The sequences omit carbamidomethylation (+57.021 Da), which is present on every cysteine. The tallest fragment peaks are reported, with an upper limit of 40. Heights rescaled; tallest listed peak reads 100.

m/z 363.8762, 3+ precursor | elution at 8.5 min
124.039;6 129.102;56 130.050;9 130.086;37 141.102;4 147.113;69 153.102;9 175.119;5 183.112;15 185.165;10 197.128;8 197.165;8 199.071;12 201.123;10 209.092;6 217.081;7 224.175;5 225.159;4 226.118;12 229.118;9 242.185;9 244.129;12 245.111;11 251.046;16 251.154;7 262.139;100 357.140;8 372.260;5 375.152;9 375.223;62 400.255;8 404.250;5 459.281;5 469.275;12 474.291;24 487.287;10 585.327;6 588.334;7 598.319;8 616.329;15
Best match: KLTGSEVLDK (99%)
Modifications: none | Error: -0.9 ppm | Matched intensity: 79% | Backbone bonds with an ion: 7 of 9 | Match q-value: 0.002
Assigned peaks: {"262.139": "y(2)", "147.113": "y(1)", "375.223": "y(3)", "129.102": "y(1)-H2O", "130.086": "y(1)-NH3", "474.291": "y(4)", "616.329": "b(6)", "199.071": "int(SE-H2O)", "244.129": "y(2)-H2O", "469.275": "b(5)-H2O", "245.111": "y(2)-NH3", "201.123": "int(EV-CO)", "487.287": "b(5)", "229.118": "int(EV)", "242.185": "b(2)", "375.152": "int(TGSE)", "400.255": "b(4)", "598.319": "b(6)-H2O", "588.334": "a(6)", "217.081": "int(SE)", "585.327": "y(5)-H2O", "224.175": "b(2)-H2O", "372.260": "a(4)", "225.159": "b(2)-NH3"}

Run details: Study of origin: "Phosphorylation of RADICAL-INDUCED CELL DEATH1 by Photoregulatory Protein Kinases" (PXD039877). The sample analysed here came from Arabidopsis thaliana. Sample conditions: material: recombinant GST-RCD1 protein; treatment: in vitro kinase assay with GST-PPK4; extract: TiO2 phosphopeptide enrichment. Proteolysis: trypsin. Spectra were acquired by HCD fragmentation; the instrument was Q Exactive HF.